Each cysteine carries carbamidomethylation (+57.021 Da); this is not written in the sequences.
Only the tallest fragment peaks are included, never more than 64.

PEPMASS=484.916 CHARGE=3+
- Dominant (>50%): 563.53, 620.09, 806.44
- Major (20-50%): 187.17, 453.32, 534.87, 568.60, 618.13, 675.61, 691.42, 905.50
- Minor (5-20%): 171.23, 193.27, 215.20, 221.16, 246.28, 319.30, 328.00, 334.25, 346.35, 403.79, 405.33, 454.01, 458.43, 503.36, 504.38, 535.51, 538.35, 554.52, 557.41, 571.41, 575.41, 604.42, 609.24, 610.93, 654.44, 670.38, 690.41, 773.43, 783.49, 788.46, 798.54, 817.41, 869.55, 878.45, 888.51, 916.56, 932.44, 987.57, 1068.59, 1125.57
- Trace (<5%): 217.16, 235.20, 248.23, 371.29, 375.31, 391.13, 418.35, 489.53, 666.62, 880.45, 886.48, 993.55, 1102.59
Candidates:
- DVLGYVDSTKEAR (99%)
Modifications: none | Calculated mass: 1451.7256 Da | Cleavages seen: 10 of 12 | Measured neutral mass: 1451.726 Da | Residues the ladder does not order: D1-V2, A12-R13
Identified fragments: y10(2+) 563.53; y11(2+) 620.09; y7 806.44; a2 187.17; y8 905.50; y6 691.42; y9(2+) 534.87; y8(2+) 453.32; b2 215.20; y7(2+) 403.79; y5 604.42; y2 246.28; y10 1125.57; y8-NH3 888.51; y7-H2O 788.46; b9-H2O 932.44; y6(2+) 346.35; y4 503.36; y9 1068.59; y3 375.31

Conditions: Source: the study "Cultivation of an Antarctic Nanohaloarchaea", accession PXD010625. The sample: run type: fraction series; organism: Candidatus Nanohaloarchaeum antarcticus with Halorubrum lacusprofundi (enrichment co-culture); material: cells (whole cell protein extract); extract: SDS-PAGE gel slice, in-gel trypsin digest; fraction: gel slice below 52 kDa. The peptides come from proteins digested with trypsin. The peptides were measured on Orbitrap Fusion Lumos. Fragment m/z values are accurate only to about 0.5.